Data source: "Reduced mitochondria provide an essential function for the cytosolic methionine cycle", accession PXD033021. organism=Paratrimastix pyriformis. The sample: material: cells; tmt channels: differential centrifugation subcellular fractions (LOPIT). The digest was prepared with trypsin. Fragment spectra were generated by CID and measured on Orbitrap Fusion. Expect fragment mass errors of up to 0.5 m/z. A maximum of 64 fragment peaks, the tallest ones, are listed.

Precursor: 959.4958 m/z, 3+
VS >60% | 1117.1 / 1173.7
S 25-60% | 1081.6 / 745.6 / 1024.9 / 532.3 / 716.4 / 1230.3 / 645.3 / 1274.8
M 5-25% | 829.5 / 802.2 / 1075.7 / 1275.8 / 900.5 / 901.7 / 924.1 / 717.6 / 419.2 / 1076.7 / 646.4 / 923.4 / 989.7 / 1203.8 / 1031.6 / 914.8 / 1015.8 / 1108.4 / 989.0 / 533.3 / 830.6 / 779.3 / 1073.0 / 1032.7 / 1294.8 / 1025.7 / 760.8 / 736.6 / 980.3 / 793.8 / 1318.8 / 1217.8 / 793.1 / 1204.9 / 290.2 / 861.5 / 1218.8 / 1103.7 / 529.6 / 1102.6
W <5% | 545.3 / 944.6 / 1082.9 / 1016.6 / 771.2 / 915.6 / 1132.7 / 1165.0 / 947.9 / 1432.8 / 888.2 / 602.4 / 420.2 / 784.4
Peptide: (tmt)-LMATNTTLGADNGIGDAMALAILEDR
Reliability: very strong
Modifications: a TMT 6/10/11-plex tag on the N-terminus
Molecular formula: C118[13C]4H207N32[15N]O42S2
Calculated mass: 2875.4622 Da
Precursor mass error: +1.2 ppm
Matched intensity: 54%
Bonds covered: 18 of 25
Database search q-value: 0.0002
Protein match: Aminoacyl-histidine dipeptidase (PAPYR_4967, A0ABQ8UIW2)
Residues: 113-138
Species: Paratrimastix pyriformis
Measured neutral mass: 2875.466 Da
Stretches of unproven order: L1-A3, T4-T6, T7-L8, G15-D16, D25-R26
What each peak is: 745.6 [b13 2+], 1024.9 [b19 2+], 532.3 [y4], 716.4 [y6], 645.3 [y5], 1274.8 [y12], 829.5 [y7], 802.2 [b14 2+], 1075.7 [b8], 1275.8 [y12 isotope], 900.5 [y8], 717.6 [y6 isotope], 419.2 [y3], 1076.7 [b8 isotope], 923.4 [b17 2+], 1203.8 [b10], 1031.6 [y9], 1015.8 [b19-H2O 2+], 989.0 [b18 2+], 533.3 [y4 isotope], 1032.7 [y9 isotope], 736.6 [b13-H2O 2+], 1318.8 [b11], 793.1 [b14-H2O 2+], 1204.9 [b10 isotope], 290.2 [y2], 861.5 [b6], 1102.6 [y10], 545.3 [b3], 944.6 [b7-H2O], 1132.7 [b9], 1432.8 [b12], 888.2 [b16 2+], 420.2 [y3 isotope]